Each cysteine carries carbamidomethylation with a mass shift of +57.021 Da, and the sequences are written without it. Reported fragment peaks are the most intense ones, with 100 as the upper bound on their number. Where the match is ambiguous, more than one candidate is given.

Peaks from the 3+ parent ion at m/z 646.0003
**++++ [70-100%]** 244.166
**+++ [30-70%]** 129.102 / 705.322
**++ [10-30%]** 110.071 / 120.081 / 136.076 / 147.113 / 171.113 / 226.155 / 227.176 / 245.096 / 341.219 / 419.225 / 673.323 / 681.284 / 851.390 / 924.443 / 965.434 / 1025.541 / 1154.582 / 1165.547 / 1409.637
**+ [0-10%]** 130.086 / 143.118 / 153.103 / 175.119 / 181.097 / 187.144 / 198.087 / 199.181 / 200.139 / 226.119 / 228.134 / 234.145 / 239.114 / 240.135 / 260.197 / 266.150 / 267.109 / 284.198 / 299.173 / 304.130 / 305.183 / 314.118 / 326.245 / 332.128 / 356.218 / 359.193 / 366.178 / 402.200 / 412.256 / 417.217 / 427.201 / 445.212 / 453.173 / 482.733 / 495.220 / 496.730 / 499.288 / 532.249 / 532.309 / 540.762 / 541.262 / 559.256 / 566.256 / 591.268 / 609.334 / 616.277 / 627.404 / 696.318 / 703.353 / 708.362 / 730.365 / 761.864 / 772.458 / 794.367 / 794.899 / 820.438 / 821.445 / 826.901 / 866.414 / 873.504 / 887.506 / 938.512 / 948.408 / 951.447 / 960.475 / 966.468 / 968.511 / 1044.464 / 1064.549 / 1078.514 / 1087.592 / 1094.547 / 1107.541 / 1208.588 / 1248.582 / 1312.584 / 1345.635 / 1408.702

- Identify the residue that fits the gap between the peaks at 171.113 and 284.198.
  The residue matching the gap of 113.085 is leucine or isoleucine (L/I), residue mass 113.084.

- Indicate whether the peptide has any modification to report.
  Yes, report oxidation on M5.

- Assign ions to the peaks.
  147.113 y_1 +K | 244.166 y_2 +P | 359.193 y_3 +D | 609.334 y_5 +HI | 924.443 y_8 +GEE | 1094.547 y_10 +GI | 1208.588 y_11 +N | 1408.702 y_13 +SI | 826.901 y_15++ +PM(ox) | 171.113 b_2 +IG | 284.198 b_3 +L | 129.102 y_1-H2O | 130.086 y_1-NH3 | 226.155 y_2-H2O | 794.899 y_15-CH4SO++ | 153.103 b_2-H2O | 143.118 a_2 | 228.134 int(GIG) | 314.118 int(PM(ox)S-H2O) | 332.128 int(PM(ox)S) | 366.178 int(HID) | 445.212 int(LPM(ox)S) | 453.173 int(GEEH) | 495.220 int(EHID) | 559.256 int(PM(ox)SIN) | 616.277 int(PM(ox)SING) | 110.071 immonium H

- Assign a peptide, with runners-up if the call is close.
  IGLPM(ox)SINGIGEEHIDPK [99%]